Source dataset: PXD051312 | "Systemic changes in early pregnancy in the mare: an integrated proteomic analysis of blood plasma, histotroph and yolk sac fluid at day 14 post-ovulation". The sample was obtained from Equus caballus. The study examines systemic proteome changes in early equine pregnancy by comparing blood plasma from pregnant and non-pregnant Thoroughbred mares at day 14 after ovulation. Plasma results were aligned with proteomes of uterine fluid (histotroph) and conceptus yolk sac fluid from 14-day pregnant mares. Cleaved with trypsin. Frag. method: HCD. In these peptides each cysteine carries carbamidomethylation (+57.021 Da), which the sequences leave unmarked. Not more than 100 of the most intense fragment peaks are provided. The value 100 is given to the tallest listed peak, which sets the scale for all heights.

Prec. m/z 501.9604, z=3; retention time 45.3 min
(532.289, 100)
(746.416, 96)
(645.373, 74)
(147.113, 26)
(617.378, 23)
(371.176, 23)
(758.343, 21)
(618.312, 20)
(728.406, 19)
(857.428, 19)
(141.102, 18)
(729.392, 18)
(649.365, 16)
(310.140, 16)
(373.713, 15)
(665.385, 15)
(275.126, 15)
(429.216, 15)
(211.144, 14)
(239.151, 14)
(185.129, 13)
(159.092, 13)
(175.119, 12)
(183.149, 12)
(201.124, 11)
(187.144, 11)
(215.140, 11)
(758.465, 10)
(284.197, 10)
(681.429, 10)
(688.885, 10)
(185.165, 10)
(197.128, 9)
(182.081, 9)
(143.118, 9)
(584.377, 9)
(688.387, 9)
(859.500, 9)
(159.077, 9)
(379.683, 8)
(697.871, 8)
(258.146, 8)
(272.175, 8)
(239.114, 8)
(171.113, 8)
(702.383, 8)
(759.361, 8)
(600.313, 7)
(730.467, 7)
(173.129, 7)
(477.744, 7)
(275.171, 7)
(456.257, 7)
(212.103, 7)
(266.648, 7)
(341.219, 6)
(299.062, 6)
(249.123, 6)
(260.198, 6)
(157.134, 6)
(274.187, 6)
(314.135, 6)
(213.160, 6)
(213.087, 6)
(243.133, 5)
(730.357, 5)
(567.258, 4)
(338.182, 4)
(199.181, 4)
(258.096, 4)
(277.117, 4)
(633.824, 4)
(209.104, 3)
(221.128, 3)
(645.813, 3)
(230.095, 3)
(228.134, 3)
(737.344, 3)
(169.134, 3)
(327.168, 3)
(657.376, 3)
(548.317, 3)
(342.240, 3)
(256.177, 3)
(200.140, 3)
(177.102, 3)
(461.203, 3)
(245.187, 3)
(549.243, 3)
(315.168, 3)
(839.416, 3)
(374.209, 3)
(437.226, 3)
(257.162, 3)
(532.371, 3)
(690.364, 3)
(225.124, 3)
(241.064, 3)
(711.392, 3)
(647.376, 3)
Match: VRFEILPTRSGTK
How sure: 0.99
Calculated monoisotopic mass: 1502.8569 Da
Precursor mass error: +1.6 ppm
Matched intensity: 40%
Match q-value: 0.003
Source protein: protein-glutamine gamma-glutamyltransferase (TGM3, F6YMM5)
Location: 658-670
Protein's organism: Equus caballus
Measured neutral mass: 1502.859 Da
Peaks accounted for:
147.11	y1
548.32	y5
649.37	y6
746.42	y7
373.71	y7++
859.50	y8
256.18	b2
532.29	b4
266.65	b4++
645.37	b5
728.41	y7-H2O
729.39	y7-NH3
239.15	b2-NH3
617.38	a5
600.31	internal PTRSGT